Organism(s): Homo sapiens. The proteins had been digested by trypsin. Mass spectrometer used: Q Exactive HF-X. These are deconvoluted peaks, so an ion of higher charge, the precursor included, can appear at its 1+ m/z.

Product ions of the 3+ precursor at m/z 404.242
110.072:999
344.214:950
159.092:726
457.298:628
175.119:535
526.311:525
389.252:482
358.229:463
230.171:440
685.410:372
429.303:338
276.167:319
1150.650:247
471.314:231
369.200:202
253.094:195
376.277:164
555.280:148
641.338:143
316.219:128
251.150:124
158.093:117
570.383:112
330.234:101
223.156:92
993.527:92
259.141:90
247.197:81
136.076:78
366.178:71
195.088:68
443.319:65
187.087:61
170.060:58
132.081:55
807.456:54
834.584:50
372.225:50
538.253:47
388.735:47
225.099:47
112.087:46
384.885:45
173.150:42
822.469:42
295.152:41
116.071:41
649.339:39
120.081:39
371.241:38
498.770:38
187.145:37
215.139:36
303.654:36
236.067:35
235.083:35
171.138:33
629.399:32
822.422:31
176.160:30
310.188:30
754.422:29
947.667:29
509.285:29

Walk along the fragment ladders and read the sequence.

Converting the precursor at m/z 404.242 (3+) to neutral mass gives 1209.704 Da.

y-ion ladder, read starting at the C-terminus, from H2O plus a proton (19.018):
y1 175.119: +156.101 = R
y2 276.167: +101.048 = T
y3 389.252: +113.085 = L/I
y4 526.311: +137.059 = H
y5 641.338: +115.027 = D
y6 754.422: +113.084 = L/I
From the last y ion to the intact peptide (MH+): 456.29 = a gap that fits A + R, or L/I + N, or Q + V, after taking off the terminal +229.16 (order open)

Reading from the N-terminal end, the b series starts at a proton (1.007):
b1 344.214: +343.207 = N with the terminal +229.16
b2 457.298: +113.084 = L/I
b3 570.383: +113.085 = L/I
b4 685.410: +115.027 = D
b5 822.469: +137.059 = H
From: last b ion; to: whole peptide (MH+ - H2O); difference: 370.23 = a gap, not read here

The peptide in the match is [TMT6plex]-NLLDHLTR, at 1209.703 Da by calculation. The mass differences alone cannot distinguish L from I.

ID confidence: 0.99
Assignments: 110.072: imm. H | 112.087: imm. R-NH3 | 158.093: y1-NH3 | 175.119: y1 | 187.145: LT-CO internal | 215.139: LT internal | 223.156: HL-CO internal | 225.099: DH-CO internal | 230.171: intact tag | 251.150: HL internal | 253.094: DH internal | 259.141: y2-NH3 | 276.167: y2 | 316.219: a1 | 344.214: b1 | 366.178: LDH internal | 369.200: y6-NH3^2 | 371.241: y3-H2O | 372.225: y3-NH3 | 389.252: y3 | 429.303: a2 | 457.298: b2 | 509.285: y4-NH3 | 526.311: y4 | 570.383: b3 | 641.338: y5 | 685.410: b4 | 754.422: y6 | 822.469: b5